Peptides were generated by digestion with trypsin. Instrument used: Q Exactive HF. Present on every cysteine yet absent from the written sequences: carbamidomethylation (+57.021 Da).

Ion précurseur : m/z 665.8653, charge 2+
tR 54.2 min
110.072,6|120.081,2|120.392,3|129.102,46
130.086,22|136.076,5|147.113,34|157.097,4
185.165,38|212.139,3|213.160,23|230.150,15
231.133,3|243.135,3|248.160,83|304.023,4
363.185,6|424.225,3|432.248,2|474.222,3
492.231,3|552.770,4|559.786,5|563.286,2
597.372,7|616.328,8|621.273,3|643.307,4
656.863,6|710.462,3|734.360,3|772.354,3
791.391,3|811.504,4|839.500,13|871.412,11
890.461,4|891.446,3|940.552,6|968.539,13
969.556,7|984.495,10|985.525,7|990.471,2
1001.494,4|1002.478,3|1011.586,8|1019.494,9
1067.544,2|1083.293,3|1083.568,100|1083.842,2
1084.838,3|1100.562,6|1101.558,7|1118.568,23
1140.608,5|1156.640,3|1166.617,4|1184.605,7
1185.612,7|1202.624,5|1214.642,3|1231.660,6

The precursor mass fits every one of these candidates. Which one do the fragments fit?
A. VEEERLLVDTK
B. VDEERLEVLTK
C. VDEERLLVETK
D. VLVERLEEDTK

Final answer: D, VLVERLEEDTK. Match counts for b and y ions: 9 for A, 7 for B, 6 for C and 19 for D.

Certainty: 99%
Interpreted peaks: 129.102 -> y1-H2O | 130.086 -> y1-NH3 | 147.113 -> y1 | 185.165 -> a2 | 213.160 -> b2 | 230.150 -> y2-H2O | 231.133 -> y2-NH3 | 243.135 -> int LE | 248.160 -> y2 | 363.185 -> y3 | 474.222 -> y4-H2O | 492.231 -> y4 | 559.786 -> y9++ | 597.372 -> b5 | 616.328 -> y10++ | 621.273 -> y5 | 656.863 -> p-H2O++ | 710.462 -> b6 | 734.360 -> y6 | 811.504 -> a7 | 839.500 -> b7 | 890.461 -> y7 | 940.552 -> a8 | 968.539 -> b8 | 1001.494 -> y8-H2O | 1002.478 -> y8-NH3 | 1019.494 -> y8 | 1083.568 -> b9 | 1100.562 -> y9-H2O | 1101.558 -> y9-NH3 | 1118.568 -> y9 | 1166.617 -> b10-H2O | 1184.605 -> b10 | 1185.612 -> b10 isotope | 1214.642 -> y10-NH3 | 1231.660 -> y10